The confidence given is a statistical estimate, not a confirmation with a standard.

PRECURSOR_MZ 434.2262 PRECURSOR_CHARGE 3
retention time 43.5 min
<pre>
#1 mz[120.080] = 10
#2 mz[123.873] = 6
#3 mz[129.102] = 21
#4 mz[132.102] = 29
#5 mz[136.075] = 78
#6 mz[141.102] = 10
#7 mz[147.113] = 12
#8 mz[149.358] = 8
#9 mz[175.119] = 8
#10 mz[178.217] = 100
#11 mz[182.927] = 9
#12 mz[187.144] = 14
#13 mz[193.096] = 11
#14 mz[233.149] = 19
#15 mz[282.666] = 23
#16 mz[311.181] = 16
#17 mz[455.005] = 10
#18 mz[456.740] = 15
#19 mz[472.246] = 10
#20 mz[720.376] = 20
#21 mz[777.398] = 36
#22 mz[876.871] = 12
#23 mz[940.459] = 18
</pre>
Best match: RK(+114.04)SYAGYQTL
Confidence: confident
Mods: a diglycine remnant of ubiquitin on K2 | Precursor error: -0.3 ppm | Matched intensity: 40% | Backbone bonds with an ion: 5 of 9 | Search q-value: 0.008 | Protein's organism: Homo sapiens | Residues whose order the peaks leave open: R1-A5
Fragment ions: 132.102 [y1] | 136.075 [Y immonium] | 233.149 [y2] | 720.376 [b5] | 777.398 [b6] | 940.459 [b7]

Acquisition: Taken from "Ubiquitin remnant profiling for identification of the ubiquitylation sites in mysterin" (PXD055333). Species of origin: Homo sapiens. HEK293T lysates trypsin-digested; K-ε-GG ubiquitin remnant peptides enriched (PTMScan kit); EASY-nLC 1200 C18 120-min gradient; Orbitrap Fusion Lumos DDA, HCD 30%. The sample: strain: HEK293T; material: cells; genotype: mysterin RING finger and ATPase mutant (H4014N/K2426A/K2775A) overexpression; extract: K-ε-GG ubiquitin remnant peptide enrichment. Protein digestion was performed with trypsin. Spectra were recorded on Orbitrap Fusion Lumos using HCD fragmentation.